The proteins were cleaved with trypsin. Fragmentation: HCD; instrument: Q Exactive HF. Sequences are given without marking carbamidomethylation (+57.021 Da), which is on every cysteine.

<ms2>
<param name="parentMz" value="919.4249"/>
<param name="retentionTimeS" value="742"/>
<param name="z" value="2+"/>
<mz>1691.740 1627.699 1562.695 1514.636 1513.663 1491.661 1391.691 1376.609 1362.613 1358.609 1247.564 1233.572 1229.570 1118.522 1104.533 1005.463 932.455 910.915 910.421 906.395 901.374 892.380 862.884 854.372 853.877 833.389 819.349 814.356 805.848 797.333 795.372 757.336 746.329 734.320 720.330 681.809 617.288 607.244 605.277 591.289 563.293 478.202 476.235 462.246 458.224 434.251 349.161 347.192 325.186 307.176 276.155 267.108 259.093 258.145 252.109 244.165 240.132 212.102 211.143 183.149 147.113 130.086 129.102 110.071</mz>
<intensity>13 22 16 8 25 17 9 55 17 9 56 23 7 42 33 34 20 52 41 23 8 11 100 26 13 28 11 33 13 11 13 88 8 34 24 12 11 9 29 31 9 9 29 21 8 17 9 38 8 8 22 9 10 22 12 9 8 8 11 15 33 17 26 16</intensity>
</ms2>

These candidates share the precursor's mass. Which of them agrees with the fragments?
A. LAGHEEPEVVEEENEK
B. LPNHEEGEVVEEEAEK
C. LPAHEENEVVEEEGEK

Answer: B
Totals of matched b and y ions: 5 for A, 32 for B and 9 for C.

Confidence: 0.99
Peak identities: y_1 = 147.113, y_2 = 276.155, y_3 = 347.192, y_4 = 476.235, y_5 = 605.277, y_6 = 734.320, y_7 = 833.389, y_8 = 932.455, y_10 = 1118.522, y_11 = 1247.564, y_12 = 1376.609, y_13 = 1513.663, y_13 2+ = 757.336, y_14 = 1627.699, y_14 2+ = 814.356, y_15 2+ = 862.884, b_2 = 211.143, b_3 = 325.186, b_4 = 462.246, b_5 = 591.289, b_6 = 720.330, b_8 = 906.395, b_9 = 1005.463, b_10 = 1104.533, b_11 = 1233.572, b_11 2+ = 617.288, b_12 = 1362.613, b_12 2+ = 681.809, b_13 = 1491.661, b_13 2+ = 746.329, b_14 = 1562.695, b_15 = 1691.740, y_1-H2O = 129.102, y_1-NH3 = 130.086, y_2-H2O = 258.145, y_4-H2O = 458.224, y_14-NH3 2+ = 805.848, y_15-H2O 2+ = 853.877, y_15-NH3 2+ = 854.372, b_3-H2O = 307.176, a_2 = 183.149, a_4 = 434.251, a_5 = 563.293, precursor-H2O 2+ = 910.421, precursor-NH3 2+ = 910.915, int. PN = 212.102, int. NH = 252.109, int. EE = 259.093, int. HE = 267.108, int. PNH = 349.161, int. PNHE = 478.202, int. PNHEE = 607.244, Imm-H = 110.071